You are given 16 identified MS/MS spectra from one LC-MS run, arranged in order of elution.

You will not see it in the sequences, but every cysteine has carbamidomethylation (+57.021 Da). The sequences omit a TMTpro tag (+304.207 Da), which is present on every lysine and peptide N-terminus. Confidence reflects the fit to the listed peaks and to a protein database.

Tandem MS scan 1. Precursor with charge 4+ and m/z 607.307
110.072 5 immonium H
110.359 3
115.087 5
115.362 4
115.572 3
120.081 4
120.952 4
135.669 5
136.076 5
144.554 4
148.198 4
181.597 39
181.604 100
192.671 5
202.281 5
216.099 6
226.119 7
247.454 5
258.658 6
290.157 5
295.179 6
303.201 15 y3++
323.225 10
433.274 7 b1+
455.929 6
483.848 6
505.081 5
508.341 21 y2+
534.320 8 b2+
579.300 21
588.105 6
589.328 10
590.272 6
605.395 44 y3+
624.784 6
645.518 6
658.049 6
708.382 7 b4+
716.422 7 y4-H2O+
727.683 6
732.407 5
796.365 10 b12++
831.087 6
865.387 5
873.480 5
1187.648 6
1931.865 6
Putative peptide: QTSSTTNDSNHNTEPGK
Conf.: good, 90%
Calculated monoisotopic mass: 2425.1967 Da
Cleavages seen: 6 of 16

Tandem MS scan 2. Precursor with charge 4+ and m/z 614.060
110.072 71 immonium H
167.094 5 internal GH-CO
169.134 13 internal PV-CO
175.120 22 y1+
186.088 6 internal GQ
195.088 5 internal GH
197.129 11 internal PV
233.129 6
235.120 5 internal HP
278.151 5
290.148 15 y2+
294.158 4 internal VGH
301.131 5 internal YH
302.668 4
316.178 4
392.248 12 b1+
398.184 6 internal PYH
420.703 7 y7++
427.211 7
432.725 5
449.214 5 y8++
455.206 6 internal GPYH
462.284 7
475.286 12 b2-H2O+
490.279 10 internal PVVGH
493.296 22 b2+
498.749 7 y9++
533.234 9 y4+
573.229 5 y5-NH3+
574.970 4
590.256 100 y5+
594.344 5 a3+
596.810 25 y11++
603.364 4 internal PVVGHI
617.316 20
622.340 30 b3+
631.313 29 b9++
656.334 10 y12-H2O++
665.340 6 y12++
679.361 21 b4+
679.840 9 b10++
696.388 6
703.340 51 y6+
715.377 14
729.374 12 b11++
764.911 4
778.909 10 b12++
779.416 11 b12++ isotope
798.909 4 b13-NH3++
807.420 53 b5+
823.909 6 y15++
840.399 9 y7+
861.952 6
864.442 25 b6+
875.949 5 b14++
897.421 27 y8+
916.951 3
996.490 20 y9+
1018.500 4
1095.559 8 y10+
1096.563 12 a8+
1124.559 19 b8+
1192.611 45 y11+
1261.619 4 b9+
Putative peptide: STEGQGPYHPVVGHIGNEDR
Conf.: firm, 99%
Calculated monoisotopic mass: 2452.2056 Da
Cleavages seen: 17 of 19

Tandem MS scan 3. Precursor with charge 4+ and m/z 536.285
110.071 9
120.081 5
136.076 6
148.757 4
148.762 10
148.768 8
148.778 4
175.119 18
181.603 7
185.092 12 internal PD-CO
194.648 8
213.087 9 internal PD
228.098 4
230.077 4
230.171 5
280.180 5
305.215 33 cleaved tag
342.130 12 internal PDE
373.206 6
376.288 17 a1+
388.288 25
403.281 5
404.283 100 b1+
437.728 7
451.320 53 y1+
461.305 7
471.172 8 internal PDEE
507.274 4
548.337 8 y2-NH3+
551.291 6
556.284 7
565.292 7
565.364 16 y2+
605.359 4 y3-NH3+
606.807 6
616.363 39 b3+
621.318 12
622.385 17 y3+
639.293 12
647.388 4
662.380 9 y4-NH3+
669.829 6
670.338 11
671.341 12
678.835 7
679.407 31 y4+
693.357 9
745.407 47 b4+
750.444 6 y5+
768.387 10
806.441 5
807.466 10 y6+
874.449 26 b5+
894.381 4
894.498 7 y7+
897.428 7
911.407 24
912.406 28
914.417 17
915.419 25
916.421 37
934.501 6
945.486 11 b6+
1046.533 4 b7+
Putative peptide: VPDEEATTTSGAGGNK
Conf.: firm, 99%
Calculated monoisotopic mass: 2141.1097 Da
Cleavages seen: 13 of 15

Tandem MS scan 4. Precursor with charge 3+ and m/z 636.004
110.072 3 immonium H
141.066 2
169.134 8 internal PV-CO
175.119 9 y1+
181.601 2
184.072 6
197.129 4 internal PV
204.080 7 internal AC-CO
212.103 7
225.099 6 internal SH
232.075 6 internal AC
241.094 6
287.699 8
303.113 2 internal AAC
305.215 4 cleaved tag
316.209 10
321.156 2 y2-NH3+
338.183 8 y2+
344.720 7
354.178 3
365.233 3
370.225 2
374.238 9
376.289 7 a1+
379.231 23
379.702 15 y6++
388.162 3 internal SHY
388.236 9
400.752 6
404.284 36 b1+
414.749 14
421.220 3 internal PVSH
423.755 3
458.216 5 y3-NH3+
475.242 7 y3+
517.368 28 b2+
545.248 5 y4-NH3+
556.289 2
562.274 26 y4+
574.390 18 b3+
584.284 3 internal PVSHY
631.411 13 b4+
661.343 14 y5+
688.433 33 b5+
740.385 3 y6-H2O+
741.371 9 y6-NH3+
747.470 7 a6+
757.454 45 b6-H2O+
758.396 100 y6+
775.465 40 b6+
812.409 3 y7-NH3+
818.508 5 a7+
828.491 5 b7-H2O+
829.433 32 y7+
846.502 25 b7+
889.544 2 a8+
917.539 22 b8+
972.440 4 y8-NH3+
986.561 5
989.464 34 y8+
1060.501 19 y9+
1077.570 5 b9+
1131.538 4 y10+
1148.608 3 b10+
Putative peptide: VLGGGSAACAPVSHYR
Conf.: firm, 99%
Calculated monoisotopic mass: 1904.9852 Da
Cleavages seen: 15 of 15

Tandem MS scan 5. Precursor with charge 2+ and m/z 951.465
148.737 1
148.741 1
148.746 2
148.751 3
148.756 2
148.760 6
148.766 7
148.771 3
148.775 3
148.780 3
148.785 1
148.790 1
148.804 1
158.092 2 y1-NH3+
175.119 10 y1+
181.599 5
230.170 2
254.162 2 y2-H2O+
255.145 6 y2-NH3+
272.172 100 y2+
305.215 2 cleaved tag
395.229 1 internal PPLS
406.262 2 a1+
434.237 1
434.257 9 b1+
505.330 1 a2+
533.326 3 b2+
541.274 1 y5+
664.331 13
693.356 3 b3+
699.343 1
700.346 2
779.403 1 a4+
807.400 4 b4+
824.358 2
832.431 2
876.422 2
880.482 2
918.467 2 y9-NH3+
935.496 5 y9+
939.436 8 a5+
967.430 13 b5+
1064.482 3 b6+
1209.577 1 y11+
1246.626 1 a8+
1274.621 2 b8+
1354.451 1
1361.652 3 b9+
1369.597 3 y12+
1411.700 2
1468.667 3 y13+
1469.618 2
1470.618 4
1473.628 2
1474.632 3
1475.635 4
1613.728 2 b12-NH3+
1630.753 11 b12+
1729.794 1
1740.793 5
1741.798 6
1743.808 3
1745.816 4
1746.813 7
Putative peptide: EVCNCPPLSGPDPR
Conf.: firm, 99%
Calculated monoisotopic mass: 1900.9096 Da
Cleavages seen: 10 of 13

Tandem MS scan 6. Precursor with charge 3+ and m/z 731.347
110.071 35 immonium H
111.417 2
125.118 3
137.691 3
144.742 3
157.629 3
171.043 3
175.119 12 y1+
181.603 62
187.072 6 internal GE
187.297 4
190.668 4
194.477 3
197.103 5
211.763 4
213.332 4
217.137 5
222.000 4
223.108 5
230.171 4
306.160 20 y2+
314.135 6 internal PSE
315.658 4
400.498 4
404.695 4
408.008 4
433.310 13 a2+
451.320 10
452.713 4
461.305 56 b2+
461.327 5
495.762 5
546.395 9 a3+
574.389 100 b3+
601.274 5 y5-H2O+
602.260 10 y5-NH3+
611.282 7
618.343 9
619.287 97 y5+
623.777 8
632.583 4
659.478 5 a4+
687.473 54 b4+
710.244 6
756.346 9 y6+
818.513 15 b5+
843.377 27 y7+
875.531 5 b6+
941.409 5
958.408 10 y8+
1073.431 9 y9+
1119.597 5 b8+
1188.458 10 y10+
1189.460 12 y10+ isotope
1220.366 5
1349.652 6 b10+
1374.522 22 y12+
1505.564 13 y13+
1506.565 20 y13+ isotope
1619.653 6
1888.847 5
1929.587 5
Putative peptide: GVIIMGEDDDSHPSEMR
Conf.: firm, 99%
Calculated monoisotopic mass: 2191.0210 Da
Cleavages seen: 13 of 16

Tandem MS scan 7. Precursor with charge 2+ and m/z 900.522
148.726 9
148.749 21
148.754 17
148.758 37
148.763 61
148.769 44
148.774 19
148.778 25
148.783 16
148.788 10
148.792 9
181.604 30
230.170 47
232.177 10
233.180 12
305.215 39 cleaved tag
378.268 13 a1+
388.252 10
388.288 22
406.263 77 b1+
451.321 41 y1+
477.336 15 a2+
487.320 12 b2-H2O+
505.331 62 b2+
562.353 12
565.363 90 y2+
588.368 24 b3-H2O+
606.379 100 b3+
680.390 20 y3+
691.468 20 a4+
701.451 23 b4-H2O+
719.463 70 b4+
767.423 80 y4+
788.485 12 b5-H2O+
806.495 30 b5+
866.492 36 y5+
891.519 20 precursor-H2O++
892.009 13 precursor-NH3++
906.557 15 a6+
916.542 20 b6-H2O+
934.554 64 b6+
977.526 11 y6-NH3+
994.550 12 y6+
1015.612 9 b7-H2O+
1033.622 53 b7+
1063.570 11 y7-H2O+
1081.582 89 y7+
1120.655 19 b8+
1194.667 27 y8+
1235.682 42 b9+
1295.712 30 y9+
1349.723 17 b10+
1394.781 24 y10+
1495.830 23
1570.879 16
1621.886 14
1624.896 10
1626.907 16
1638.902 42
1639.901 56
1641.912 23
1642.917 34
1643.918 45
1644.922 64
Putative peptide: TVTISQVSDNK
Conf.: firm, 99%
Calculated monoisotopic mass: 1799.0286 Da
Cleavages seen: 10 of 10

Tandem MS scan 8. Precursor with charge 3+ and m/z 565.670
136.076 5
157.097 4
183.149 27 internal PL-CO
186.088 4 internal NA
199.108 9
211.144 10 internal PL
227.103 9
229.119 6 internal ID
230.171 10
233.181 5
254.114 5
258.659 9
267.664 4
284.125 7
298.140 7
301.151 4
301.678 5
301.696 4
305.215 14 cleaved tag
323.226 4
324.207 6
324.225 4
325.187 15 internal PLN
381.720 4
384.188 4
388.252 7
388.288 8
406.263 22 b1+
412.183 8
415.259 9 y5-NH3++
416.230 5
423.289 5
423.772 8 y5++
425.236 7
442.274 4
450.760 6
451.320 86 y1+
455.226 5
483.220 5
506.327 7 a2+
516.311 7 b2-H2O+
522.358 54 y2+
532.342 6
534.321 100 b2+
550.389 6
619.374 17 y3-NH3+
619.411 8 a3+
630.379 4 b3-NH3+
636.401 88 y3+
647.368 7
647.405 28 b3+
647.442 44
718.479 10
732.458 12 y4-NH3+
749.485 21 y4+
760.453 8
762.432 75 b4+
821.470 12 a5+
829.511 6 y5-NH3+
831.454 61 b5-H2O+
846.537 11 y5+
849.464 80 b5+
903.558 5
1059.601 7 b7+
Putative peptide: TQIDSPLNAK
Conf.: firm, 99%
Calculated monoisotopic mass: 1693.9860 Da
Cleavages seen: 9 of 9

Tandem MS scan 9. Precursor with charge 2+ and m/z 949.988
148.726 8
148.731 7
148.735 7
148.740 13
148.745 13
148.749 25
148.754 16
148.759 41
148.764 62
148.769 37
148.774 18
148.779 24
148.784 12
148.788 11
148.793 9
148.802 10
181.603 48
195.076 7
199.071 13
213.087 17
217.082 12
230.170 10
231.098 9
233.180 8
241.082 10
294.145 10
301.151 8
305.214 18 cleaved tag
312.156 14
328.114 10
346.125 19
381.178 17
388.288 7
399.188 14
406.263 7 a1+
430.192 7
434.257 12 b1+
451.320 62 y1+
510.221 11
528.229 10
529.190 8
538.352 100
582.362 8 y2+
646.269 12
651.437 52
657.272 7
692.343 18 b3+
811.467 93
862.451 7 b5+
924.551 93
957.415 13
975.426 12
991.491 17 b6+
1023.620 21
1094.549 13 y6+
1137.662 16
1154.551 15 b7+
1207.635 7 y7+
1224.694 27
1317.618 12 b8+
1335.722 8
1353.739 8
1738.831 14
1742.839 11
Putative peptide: EEELGEYYMK
Conf.: good, 90%
Calculated monoisotopic mass: 1897.9629 Da
Cleavages seen: 8 of 9

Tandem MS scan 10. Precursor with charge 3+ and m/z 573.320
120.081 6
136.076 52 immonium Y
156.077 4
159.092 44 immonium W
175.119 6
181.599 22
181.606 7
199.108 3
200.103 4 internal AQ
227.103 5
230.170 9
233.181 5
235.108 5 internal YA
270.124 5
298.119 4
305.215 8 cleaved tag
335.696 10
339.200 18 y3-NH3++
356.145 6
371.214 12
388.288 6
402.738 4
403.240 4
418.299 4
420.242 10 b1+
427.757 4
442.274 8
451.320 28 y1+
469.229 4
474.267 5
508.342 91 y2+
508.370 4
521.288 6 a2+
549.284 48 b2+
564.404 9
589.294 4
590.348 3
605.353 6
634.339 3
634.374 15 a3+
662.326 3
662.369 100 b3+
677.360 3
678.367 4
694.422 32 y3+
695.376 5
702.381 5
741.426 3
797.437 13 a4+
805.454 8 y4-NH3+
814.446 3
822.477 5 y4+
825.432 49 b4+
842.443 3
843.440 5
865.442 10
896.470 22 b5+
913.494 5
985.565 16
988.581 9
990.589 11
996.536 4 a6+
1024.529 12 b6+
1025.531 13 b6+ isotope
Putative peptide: DELYAQWGK
Conf.: firm, 99%
Calculated monoisotopic mass: 1716.9332 Da
Cleavages seen: 8 of 8

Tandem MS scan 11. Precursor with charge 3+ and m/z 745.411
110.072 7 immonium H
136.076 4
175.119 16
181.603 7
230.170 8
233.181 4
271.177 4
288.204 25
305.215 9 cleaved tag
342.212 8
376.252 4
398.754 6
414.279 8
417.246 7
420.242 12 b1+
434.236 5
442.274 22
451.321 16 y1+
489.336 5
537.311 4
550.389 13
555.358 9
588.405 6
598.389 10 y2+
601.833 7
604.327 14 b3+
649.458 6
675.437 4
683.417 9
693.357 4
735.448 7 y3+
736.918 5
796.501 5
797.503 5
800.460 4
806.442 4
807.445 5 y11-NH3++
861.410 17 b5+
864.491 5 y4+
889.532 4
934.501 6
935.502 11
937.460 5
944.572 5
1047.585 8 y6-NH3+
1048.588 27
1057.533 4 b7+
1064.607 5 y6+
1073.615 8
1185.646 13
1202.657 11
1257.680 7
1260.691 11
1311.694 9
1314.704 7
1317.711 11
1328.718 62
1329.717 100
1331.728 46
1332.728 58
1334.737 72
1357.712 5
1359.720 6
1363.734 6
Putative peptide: DPSPCPVITVEHFK
Conf.: good, 90%
Calculated monoisotopic mass: 2233.2062 Da
Cleavages seen: 9 of 13

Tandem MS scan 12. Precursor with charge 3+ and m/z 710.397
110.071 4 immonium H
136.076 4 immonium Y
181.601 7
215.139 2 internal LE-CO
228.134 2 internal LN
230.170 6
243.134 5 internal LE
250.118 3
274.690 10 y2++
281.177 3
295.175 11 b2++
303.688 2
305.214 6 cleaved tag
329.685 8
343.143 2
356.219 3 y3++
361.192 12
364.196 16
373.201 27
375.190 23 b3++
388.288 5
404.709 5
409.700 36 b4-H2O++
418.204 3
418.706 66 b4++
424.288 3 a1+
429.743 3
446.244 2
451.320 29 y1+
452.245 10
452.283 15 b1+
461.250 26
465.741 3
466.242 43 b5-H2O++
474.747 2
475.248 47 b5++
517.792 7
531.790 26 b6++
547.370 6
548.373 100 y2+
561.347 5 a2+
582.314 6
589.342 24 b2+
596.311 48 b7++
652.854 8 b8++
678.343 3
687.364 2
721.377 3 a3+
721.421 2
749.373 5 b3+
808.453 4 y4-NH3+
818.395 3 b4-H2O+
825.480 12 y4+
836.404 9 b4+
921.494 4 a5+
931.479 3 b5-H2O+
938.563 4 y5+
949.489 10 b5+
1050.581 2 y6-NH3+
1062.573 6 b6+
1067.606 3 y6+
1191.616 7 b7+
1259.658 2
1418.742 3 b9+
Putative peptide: FHCSLLELNYPK
Conf.: firm, 99%
Calculated monoisotopic mass: 2128.1636 Da
Cleavages seen: 11 of 11

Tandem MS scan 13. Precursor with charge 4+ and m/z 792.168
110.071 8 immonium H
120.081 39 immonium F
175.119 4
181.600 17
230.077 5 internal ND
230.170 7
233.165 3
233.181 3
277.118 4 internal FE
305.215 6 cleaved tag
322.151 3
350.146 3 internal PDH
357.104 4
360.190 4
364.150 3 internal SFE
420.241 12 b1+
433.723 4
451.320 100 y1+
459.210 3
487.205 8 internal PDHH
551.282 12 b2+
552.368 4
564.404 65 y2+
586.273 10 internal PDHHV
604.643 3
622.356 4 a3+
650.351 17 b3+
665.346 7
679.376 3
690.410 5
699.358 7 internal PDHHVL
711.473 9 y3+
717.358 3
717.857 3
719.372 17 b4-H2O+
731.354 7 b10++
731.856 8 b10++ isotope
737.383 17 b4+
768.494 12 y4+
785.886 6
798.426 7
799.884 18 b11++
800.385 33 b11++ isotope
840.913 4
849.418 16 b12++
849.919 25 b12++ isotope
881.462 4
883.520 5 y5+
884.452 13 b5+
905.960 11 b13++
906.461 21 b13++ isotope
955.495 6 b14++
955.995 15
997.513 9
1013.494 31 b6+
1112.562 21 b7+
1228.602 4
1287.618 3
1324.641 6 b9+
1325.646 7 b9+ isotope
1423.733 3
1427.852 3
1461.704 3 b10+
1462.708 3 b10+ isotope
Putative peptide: DMVSFEVPDHHVLVTASNDGFIK
Conf.: firm, 99%
Calculated monoisotopic mass: 3164.6462 Da
Cleavages seen: 18 of 22

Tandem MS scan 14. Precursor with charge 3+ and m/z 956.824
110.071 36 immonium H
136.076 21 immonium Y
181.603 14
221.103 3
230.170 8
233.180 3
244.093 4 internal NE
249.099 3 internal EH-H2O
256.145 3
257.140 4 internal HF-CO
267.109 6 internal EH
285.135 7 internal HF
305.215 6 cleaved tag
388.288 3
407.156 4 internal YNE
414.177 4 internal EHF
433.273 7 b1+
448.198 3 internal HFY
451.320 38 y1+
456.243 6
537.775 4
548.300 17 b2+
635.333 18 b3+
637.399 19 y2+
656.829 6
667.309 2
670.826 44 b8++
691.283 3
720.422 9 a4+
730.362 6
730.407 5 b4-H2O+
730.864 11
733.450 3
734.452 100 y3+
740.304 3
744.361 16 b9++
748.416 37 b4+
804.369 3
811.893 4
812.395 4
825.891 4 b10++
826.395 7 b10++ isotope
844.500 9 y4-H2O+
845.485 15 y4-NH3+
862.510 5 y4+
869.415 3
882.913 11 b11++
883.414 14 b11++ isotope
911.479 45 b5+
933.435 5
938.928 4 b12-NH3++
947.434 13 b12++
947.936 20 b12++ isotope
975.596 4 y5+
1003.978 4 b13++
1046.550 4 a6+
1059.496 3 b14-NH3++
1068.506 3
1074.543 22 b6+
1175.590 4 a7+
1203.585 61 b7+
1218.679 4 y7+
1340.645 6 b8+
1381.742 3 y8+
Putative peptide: QDSIYYEHFYNELQPWK
Conf.: firm, 99%
Calculated monoisotopic mass: 2867.4416 Da
Cleavages seen: 16 of 16

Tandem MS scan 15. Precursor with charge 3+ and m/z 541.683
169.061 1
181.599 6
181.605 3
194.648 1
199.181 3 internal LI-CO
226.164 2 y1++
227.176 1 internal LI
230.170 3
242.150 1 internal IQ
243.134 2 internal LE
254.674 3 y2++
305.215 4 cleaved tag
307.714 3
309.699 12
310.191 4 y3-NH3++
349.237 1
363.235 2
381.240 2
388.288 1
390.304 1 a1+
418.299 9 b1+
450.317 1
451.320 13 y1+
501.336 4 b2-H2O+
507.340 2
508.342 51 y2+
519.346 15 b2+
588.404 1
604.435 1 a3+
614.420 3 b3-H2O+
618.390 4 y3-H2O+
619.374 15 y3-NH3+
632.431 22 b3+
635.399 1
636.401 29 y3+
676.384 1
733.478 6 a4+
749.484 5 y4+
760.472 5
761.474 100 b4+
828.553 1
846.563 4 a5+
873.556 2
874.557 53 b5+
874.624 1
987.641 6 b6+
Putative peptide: LTLELIQGK
Conf.: firm, 99%
Calculated monoisotopic mass: 1622.0264 Da
Cleavages seen: 8 of 8

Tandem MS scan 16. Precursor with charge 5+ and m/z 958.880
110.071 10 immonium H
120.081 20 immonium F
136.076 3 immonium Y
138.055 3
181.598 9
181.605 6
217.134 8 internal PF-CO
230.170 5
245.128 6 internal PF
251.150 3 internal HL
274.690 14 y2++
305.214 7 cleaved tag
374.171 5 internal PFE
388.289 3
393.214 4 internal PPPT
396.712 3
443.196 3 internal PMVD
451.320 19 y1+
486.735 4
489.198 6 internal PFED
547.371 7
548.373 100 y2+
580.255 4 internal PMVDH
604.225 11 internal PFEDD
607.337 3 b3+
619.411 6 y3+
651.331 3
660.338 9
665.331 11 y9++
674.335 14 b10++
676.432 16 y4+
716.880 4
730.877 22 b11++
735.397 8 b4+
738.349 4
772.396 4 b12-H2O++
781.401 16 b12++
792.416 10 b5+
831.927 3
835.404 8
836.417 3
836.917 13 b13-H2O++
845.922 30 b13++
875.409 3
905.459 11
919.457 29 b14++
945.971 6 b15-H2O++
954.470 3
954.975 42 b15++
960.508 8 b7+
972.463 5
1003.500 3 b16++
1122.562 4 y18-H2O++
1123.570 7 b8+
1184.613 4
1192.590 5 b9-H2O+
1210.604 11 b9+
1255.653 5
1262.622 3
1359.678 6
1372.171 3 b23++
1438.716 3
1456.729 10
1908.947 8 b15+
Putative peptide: SNTQGPAYSHLTEFAPPPTPMVDHLVASNPFEDDFGAPK
Conf.: firm, 99%
Calculated monoisotopic mass: 4789.3620 Da
Cleavages seen: 19 of 38

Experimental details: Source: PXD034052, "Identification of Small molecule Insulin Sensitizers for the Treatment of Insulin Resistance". Origin (species): Mus musculus. Recorded for this sample: multiplex: pooled TMTpro-16plex channels of mixed experimental conditions. The protein sample was treated with trypsin for digestion. Spectra from Orbitrap Eclipse, fragmentation method HCD.